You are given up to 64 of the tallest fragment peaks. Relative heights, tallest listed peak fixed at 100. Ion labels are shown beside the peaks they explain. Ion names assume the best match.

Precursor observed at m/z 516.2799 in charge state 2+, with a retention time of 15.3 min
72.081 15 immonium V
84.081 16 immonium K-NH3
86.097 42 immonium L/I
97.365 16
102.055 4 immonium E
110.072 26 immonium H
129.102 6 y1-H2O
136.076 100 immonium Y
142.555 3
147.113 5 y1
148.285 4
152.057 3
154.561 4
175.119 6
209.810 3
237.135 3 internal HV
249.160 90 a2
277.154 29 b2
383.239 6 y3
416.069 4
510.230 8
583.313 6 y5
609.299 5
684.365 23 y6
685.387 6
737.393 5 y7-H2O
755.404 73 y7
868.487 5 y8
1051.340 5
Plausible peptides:
1) YLATAEHVK [very high, 99%]
Modifications: none | Calculated mass: 1030.5447 Da | Cleavages seen: 6 of 8 | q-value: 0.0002 | Species: Paracoccus denitrificans | Observed mass: 1030.545 Da

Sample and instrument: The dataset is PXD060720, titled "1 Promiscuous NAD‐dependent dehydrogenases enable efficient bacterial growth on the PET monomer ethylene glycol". The biological source of the sample is Paracoccus denitrificans SD1. Sample conditions: material: cells. Proteins were cut into peptides with trypsin. Peptides were fragmented with HCD and the spectra were recorded on Orbitrap Exploris 480.